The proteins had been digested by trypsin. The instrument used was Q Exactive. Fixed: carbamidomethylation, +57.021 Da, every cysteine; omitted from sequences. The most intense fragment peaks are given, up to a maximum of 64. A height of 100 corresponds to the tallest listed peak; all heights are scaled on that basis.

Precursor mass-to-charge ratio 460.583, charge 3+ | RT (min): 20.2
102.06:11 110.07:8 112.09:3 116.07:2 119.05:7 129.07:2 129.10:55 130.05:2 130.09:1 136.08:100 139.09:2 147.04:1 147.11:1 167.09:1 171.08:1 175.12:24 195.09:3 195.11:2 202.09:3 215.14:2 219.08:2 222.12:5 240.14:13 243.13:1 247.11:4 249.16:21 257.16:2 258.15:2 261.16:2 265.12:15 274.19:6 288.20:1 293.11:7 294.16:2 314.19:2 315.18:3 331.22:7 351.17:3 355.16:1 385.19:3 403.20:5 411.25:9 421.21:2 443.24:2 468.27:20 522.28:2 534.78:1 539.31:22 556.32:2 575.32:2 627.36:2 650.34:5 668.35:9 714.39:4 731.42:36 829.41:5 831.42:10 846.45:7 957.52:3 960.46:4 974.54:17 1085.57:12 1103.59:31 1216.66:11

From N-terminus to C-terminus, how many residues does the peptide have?
11 residues in total.

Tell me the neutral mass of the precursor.
Computed: 1378.727 Da. Method: (m/z − 1.00728) × 3.

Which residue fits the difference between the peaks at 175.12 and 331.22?
Here the gap is 156.10, a match for arginine (R) with its residue mass of 156.10.

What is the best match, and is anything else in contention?
#1 YIEKDSALERR, 99%

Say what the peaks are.
102.06 [immonium E]; 112.09 [immonium R-NH3]; 136.08 [immonium Y]; 175.12 [y1]; 215.14 [int(IE-CO)]; 222.12 [y3-NH3²⁺]; 243.13 [int(IE)]; 249.16 [a2]; 314.19 [y2-NH3]; 331.22 [y2]; 443.24 [y3-NH3]; 556.32 [y4-NH3]; 627.36 [y5-NH3]; 714.39 [y6-NH3]; 731.42 [y6]; 829.41 [y7-NH3]; 846.45 [y7]; 957.52 [y8-NH3]; 974.54 [y8]; 1085.57 [y9-H2O]; 1103.59 [y9]; 1216.66 [y10]
Probable co-eluting peptide: EKYEYEAGHVR, charge 3, m/z 460.89; its peaks: 258.15 [b2]; 274.19 [y2]; 411.25 [y3]; 421.21 [b3]; 468.27 [y4]; 539.31 [y5]; 668.35 [y6]; 831.42 [y7]; 960.46 [y8]